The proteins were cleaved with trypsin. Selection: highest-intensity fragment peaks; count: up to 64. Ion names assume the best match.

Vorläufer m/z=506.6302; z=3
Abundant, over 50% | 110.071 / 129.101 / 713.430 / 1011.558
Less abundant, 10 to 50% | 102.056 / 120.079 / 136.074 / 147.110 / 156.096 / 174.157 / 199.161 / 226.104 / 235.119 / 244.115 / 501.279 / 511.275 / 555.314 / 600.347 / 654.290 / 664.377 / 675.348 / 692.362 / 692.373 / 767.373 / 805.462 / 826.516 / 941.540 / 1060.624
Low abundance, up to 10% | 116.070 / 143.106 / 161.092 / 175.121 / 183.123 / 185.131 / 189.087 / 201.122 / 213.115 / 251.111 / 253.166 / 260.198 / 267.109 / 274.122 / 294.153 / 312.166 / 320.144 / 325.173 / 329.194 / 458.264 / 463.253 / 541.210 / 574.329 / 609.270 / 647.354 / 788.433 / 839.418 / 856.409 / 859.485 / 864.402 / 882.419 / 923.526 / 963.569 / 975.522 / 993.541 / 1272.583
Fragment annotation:
| m/z | ion |
|---|---|
| 102.056 | immonium E |
| 110.071 | immonium H |
| 175.121 | y1 |
| 312.166 | y3-NH3 |
| 329.194 | y3 |
| 458.264 | b4 |
| 501.279 | y5 |
| 555.314 | b5 |
| 600.347 | y6 |
| 664.377 | a6 |
| 675.348 | b6-NH3 |
| 692.373 | b6 |
| 713.430 | y7 |
| 788.433 | b7-NH3 |
| 805.462 | b7 |
| 826.516 | y8 |
| 963.569 | y9 |
| 1060.624 | y10 |
Possible sequences:
1) KETVPHIIVATPGR | confident
Molecular formula: C68H116N20O19
Monoisotopic mass: 1516.8726 Da
Precursor mass error: -2.5 ppm
Cleavages seen: 8 of 13
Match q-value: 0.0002
Residues the ladder does not order: K1-V4, A10-T11, P12-G13